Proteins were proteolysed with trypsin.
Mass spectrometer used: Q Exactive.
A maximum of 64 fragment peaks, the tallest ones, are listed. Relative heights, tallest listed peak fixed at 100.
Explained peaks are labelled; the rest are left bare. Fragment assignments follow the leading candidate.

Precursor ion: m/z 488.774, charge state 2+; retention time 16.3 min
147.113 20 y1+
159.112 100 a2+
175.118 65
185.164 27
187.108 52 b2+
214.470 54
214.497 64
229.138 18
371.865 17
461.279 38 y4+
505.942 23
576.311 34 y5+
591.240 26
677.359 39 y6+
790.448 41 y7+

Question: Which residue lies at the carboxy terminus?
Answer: Lysine, K.

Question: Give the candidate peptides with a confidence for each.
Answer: SVLTDTGRK
Estimated probability: 0.99

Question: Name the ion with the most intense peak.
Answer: Identity of m/z 159.112: a2+ - the first 2 residues (SV), charge 1+, minus CO.

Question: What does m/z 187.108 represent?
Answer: The ion b2+ gives the peak at m/z 187.108; it corresponds to the first 2 residues (SV), charge 1+.

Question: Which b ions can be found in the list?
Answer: b2.

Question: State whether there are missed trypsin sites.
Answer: 1 (after R8).